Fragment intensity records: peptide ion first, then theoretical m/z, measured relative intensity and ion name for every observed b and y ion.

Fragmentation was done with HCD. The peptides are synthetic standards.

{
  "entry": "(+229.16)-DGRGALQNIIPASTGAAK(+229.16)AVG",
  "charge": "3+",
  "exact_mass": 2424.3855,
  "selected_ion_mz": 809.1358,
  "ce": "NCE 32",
  "moz": [345.197,400.235,464.264,521.286,577.828,579.838,603.403,634.370,636.380,674.440,682.896,718.415,745.477,761.931,802.498,812.454,840.965,876.484,903.546,990.578,1041.105,1041.564,1061.615,1154.648,1158.668,1267.732,1271.752],
  "RelativeIntensity": [4,1,4,46,100,14,7,97,2,6,3,6,3,3,8,2,1,2,4,6,1,4,4,5,39,9,3],
  "ann": ["b1","b6++","b7++","b8++","b9++","y11++","y4","b10++","y12++","y5","b11++","b12++","y6","b13++","y7","b14++","b15++","b16++","y8","y9","y20++","b8","y10","b9","y11","b10","y12"]
}

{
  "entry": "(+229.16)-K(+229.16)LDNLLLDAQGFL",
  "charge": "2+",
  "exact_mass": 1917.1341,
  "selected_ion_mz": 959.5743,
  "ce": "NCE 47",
  "moz": [132.102,279.170,578.379,587.428,634.921,692.434,700.512,815.539,929.582,1042.666,1155.750],
  "RelativeIntensity": [21,21,71,100,7,43,21,86,100,29,14],
  "ann": ["y1","y2","b6++","b1","b7++","b8++","b2","b3","b4","b5","b6"]
}

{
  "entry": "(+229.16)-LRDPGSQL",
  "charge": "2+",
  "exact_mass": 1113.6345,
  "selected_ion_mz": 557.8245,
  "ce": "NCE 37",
  "moz": [132.102,260.160,343.254,347.193,356.221,384.732,428.248,492.277,499.355,614.382,768.457,772.395,855.489,983.547],
  "RelativeIntensity": [18,13,13,5,4,16,31,79,11,100,11,12,14,7],
  "ann": ["y1","y2","b1","y3","b4++","b5++","b6++","b7++","b2","b3","b5","y7","b6","b7"]
}

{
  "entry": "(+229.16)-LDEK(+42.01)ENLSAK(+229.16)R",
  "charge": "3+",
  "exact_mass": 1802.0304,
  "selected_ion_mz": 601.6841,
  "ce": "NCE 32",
  "moz": [175.119,266.692,302.211,343.254,345.727,379.218,402.269,443.740,458.281,459.290,500.761,523.811,557.303,587.324,603.414,608.864,673.385,690.446,730.899,757.429,803.530,814.967,886.472,1000.515,1046.616],
  "RelativeIntensity": [49,3,7,20,11,14,13,7,58,100,8,8,15,28,3,60,82,9,41,22,4,43,25,20,4],
  "ann": ["y1","y2++","y3++","b1","y4++","b4++","y5++","b5++","b2","y6++","b6++","y7++","b7++","b3","y3","y8++","y9++","y4","y10++","b4","y5","b10++","b5","b6","y7"]
}

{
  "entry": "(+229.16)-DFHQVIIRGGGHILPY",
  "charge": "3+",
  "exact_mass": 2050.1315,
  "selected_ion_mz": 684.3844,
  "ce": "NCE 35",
  "moz": [182.081,279.134,345.197,379.195,392.218,428.729,485.267,492.266,629.324,676.885,705.396,757.383,773.926,830.468,887.010,969.526,1082.611],
  "RelativeIntensity": [3,94,14,9,4,4,2,4,6,1,18,3,100,27,18,2,1],
  "ann": ["y1","y2","b1","b4++","y3","b5++","y9++","b2","b3","b10++","b11++","b4","b12++","b13++","b14++","y9","y10"]
}

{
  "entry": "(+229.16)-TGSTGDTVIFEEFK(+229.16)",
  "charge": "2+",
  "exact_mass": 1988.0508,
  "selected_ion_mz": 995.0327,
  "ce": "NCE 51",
  "moz": [331.218,376.276,388.239,475.271,523.344,576.319,633.341,652.387,748.367,849.415,948.484],
  "RelativeIntensity": [66,38,48,40,13,15,13,5,100,20,5],
  "ann": ["b1","y1","b2","b3","y2","b4","b5","y3","b6","b7","b8"]
}

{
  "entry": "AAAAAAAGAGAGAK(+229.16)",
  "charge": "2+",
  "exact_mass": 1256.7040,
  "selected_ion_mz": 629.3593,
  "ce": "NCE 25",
  "moz": [356.193,376.276,427.230,447.313,498.267,504.334,555.289,575.371,626.326,632.393,703.430,754.384,760.451,831.489,902.526],
  "RelativeIntensity": [37,27,65,28,42,69,31,23,32,100,41,20,94,42,30],
  "ann": ["b5","y1","b6","y2","b7","y3","b8","y4","b9","y5","y6","b11","y7","y8","y9"]
}

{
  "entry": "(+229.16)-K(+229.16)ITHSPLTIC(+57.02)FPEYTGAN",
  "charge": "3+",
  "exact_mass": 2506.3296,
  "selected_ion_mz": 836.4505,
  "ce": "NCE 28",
  "moz": [133.061,204.098,261.119,362.167,469.813,513.329,525.230,618.397,668.921,725.463,751.326,805.479,879.013,898.394,927.539,938.619,992.061,1025.651,1073.592,1124.116,1152.627,1188.145,1449.919],
  "RelativeIntensity": [15,7,7,19,3,5,9,10,13,30,14,54,100,2,2,2,44,5,12,5,2,2,1],
  "ann": ["y1","y2","y3","y4","b4++","b5++","y5","b7++","b8++","b9++","y7","b10++","b11++","y8","b12++","b4","b13++","b5","b14++","b15++","b16++","b17++","b9"]
}

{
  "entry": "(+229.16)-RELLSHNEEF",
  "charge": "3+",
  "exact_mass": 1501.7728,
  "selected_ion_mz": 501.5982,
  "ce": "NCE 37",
  "moz": [166.086,193.639,258.161,314.703,371.245,414.761,483.290,515.314,540.312,604.833,628.398,669.354,741.482,828.514,965.573],
  "RelativeIntensity": [27,2,3,3,4,36,100,4,62,23,2,6,8,23,4],
  "ann": ["y1","b1++","b2++","b3++","b4++","b5++","b6++","b2","b7++","b8++","b3","b9++","b4","b5","b6"]
}

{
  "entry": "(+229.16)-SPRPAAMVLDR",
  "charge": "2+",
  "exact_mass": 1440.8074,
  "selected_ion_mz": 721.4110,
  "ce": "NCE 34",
  "moz": [175.119,290.146,317.202,403.230,470.765,502.298,520.300,563.313,570.356,576.842,633.339,634.355,872.466,940.524,1039.592,1152.676,1267.703],
  "RelativeIntensity": [100,2,13,2,2,1,7,13,9,6,1,42,14,2,3,2,44],
  "ann": ["y1","y2","b1","y3","b7++","y4","b8++","y10++","b3","b9++","y5","b10++","y8","b7","b8","b9","b10"]
}